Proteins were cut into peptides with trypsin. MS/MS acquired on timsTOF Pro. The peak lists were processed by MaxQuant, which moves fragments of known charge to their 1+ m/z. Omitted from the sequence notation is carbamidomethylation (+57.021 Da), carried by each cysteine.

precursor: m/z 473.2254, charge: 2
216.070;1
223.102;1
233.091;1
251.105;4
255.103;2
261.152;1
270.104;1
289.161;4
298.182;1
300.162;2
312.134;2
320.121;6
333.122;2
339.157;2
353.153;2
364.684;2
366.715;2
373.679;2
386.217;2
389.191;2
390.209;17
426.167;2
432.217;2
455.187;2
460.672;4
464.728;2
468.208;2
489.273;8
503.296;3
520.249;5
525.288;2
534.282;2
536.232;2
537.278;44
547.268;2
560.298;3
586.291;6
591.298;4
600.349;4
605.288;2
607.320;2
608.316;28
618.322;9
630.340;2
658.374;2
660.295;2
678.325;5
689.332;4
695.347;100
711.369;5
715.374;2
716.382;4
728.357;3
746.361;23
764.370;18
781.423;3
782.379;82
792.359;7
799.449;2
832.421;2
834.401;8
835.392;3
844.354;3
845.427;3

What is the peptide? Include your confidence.
YSSAFTNR
Confidence: 0.99

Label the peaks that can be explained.
- y2, 289.161
- y3, 390.209
- y4, 537.278
- y5, 608.316
- y6, 695.347
- y7, 782.379
- b2, 251.105
- y4-NH3, 520.249
- y6-NH3, 678.325
- y7-H2O, 764.370
- b2-H2O, 233.091
- b3-H2O, 320.121

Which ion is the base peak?
m/z 695.347, ion y6, the last 6 residues (SAFTNR), charge 1+.